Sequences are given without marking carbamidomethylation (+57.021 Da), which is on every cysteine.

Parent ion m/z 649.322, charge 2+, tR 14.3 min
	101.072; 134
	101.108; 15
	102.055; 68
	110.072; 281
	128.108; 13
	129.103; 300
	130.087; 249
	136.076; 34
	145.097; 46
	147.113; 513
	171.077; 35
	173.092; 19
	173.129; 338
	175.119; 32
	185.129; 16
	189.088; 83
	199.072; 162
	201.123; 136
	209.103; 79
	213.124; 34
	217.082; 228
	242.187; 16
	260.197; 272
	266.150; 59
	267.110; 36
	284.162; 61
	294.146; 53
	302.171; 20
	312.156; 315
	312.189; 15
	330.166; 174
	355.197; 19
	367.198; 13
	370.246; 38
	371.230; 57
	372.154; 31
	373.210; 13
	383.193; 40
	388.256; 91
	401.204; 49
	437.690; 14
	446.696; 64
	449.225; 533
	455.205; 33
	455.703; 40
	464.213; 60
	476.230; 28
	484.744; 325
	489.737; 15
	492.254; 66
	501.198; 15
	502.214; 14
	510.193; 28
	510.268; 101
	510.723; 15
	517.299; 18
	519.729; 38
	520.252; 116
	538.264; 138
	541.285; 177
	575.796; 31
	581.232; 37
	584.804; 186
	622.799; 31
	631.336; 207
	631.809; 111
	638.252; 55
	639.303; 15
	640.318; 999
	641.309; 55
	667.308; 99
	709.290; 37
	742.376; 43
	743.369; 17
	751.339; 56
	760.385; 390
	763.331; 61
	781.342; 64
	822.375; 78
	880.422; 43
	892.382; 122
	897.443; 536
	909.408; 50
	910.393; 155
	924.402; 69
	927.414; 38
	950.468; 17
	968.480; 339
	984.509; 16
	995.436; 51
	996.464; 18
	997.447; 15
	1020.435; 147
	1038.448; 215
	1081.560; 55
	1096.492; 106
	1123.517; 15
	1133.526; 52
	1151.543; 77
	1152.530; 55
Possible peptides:
  ESLAHENEQLK - high, 99%
Intensity explained: 86%; Bonds covered: 10 of 10; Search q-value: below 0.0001; From protein: Cell division protein ZapB (zapB, Q7MYB8); Protein positions: 49-59; Organism: Photorhabdus laumondii; Precursor neutral mass: 1296.629 Da
Matched peaks: 640.318 (prec-H2O++), 897.443 (y7), 449.225 (y7++), 147.113 (y1), 760.385 (y6), 968.480 (y8), 173.129 (int SL-CO), 484.744 (y8++), 312.156 (b3-H2O), 129.103 (y1-H2O), 110.072 (imm H), 260.197 (y2), 130.087 (y1-NH3), 217.082 (b2), 1038.448 (b9), 631.336 (y5), 584.804 (y10++), 541.285 (y9++), 330.166 (b3), 199.072 (b2-H2O), 910.393 (b8), 1020.435 (b9-H2O), 538.264 (b5), 201.123 (int SL), 101.072 (imm Q), 892.382 (b8-H2O), 520.252 (b5-H2O), 510.268 (a5), 667.308 (b6), 388.256 (y3), 189.088 (a2), 209.103 (int AH), 1151.543 (b10), 102.055 (a1), 781.342 (b7), 446.696 (b8-H2O++), 763.331 (b7-H2O), 371.230 (y3-NH3), 1081.560 (y9), 1152.530 (b10 isotope), 1133.526 (b10-H2O), 401.204 (b4), 880.422 (y7-NH3), 742.376 (y6-H2O), 383.193 (b4-H2O), 455.703 (b8++), 370.246 (y3-H2O), 519.729 (b9++), 267.110 (int HE), 575.796 (y10-H2O++), 372.154 (int NEQ), 476.230 (y8-NH3++), 510.193 (int HENE), 302.171 (a3), 517.299 (y4), 950.468 (y8-H2O), 743.369 (y6-H2O isotope), 242.187 (y2-H2O), 185.129 (int LA), 501.198 (int ENEQ), 101.108 (imm K), 510.723 (b9-H2O++), 639.303 (a6), 373.210 (a4)

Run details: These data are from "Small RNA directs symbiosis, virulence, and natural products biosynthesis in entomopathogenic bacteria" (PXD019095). Sampled organism(s): Photorhabdus laumondii. Digested with trypsin. Acquired on Q Exactive.